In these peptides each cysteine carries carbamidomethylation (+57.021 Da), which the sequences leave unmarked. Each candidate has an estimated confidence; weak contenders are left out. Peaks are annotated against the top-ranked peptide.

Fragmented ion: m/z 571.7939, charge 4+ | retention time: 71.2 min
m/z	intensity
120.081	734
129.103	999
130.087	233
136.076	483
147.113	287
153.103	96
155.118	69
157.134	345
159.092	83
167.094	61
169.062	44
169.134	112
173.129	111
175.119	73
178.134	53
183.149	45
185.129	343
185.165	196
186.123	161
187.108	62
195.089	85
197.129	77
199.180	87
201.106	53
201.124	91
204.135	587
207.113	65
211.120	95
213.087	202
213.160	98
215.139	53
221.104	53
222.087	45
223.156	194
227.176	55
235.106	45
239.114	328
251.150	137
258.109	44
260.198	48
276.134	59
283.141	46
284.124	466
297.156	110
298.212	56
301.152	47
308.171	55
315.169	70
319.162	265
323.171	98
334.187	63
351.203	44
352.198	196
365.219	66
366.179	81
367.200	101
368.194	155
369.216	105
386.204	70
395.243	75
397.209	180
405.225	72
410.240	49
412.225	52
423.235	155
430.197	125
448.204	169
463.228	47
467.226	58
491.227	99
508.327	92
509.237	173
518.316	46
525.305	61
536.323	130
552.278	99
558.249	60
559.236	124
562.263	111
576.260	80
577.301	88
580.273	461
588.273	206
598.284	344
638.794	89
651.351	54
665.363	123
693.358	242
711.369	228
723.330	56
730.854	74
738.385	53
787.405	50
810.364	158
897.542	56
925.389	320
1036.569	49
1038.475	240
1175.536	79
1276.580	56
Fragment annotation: 120.081 Imm-F | 129.103 y1-H2O | 130.087 y1-NH3 | 147.113 y1 | 157.134 AI-CO internal | 169.062 b2-H2O | 185.129 AI internal | 186.123 y2-H2O | 187.108 y2-NH3 | 197.129 LT-H2O internal | 199.180 II-CO internal | 204.135 y2 | 207.113 SF-CO internal | 211.120 TH-CO internal | 213.087 PD internal | 215.139 LT internal | 221.104 TH-H2O internal | 223.156 HI-CO internal | 227.176 II internal | 235.106 SF internal | 239.114 TH internal | 251.150 HI internal | 258.109 QE internal | 276.134 FQ internal | 284.124 PDA internal | 297.156 b3-H2O | 298.212 AII internal | 301.152 y3-H2O | 315.169 b3 | 319.162 y3 | 334.187 LTH-H2O internal | 352.198 LTH internal | 366.179 HID internal | 397.209 PDAI internal | 412.225 b4 | 423.235 ALTH internal | 430.197 y4-H2O | 448.204 y4 | 467.226 THID internal | 509.237 b5-H2O | 558.249 y5-H2O | 559.236 y5-NH3 | 576.260 y5 | 580.273 b6-H2O | 588.273 y10++ | 598.284 b6 | 638.794 y11++ | 693.358 b7-H2O | 711.369 b7 | 723.330 y6 | 730.854 y13++ | 787.405 y14++ | 810.364 y7 | 925.389 y8 | 1038.475 y9 | 1175.536 y10 | 1276.580 y11
Interpretation: EGKPDAIIALTHIDSFQEDGK (99%)
Modifications: none; Monoisotopic mass: 2283.1383 Da; Share of listed intensity explained: 73%; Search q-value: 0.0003; From protein: 5'-nucleotidase family protein (TDE_2257, Q73KG1); Order not fixed by the main ion series: E1-K3, D5-A6, A9-L10

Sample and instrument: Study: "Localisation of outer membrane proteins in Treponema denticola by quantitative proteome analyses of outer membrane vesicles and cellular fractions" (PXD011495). The sample material stems from Treponema denticola ATCC 35405. Conditions of this sample: strain: ATCC 35405. enzyme=trypsin. Acquisition details: instrument Q Exactive, fragmentation HCD.